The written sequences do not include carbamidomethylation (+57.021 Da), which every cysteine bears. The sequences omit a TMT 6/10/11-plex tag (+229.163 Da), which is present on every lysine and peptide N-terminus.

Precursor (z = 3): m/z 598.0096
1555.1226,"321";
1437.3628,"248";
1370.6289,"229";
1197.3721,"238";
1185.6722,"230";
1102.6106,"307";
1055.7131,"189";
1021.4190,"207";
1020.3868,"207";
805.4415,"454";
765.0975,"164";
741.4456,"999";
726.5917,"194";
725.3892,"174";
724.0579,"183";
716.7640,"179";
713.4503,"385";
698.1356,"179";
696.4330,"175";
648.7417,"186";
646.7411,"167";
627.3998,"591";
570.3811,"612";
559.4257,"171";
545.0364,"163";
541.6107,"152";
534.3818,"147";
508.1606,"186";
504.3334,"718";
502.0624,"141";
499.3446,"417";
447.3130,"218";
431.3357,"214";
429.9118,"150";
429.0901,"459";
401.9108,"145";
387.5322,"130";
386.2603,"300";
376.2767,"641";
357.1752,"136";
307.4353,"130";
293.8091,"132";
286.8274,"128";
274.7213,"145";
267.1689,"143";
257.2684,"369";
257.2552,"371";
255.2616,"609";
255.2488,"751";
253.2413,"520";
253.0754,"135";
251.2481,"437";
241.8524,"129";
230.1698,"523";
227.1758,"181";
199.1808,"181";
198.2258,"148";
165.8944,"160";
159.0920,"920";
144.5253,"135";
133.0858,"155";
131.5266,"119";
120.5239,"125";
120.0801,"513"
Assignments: 376.2767 [y1 +K], 447.3130 [y2 +A], 504.3334 [y3 +G], 805.4415 [y5 +DW], 386.2603 [b2 +GV], 499.3446 [b3 +L], 570.3811 [b4 +A], 627.3998 [b5 +G], 741.4456 [b6 +N], 1102.6106 [b9 +VFD], 713.4503 [a6], 120.0801 [immonium F], 159.0920 [immonium W], 230.1698 [cleaved tag]
Top candidate: GVLAGNVFDWGAK
Reliability: almost certain, 99%
Backbone bonds with an ion: 10 of 12 | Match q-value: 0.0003 | Neutral mass: 1791.007 Da | Residues whose order the peaks leave open: G1-V2, V7-F8

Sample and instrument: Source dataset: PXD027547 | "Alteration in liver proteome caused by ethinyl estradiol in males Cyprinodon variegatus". Organism of origin: Cyprinodon variegatus. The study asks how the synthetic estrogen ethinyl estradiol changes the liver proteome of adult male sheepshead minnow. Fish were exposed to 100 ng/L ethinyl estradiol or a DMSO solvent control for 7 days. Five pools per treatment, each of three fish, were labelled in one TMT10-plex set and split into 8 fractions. Experimental condition: run type: fraction series; material: liver; sex: male; TMT mix: 5 ethinyl estradiol 100 ng/L pools and 5 solvent control (DMSO) pools; time: 7 days exposure. Peptides were produced with trypsin as the protease. Instrument of acquisition: LTQ Orbitrap Elite.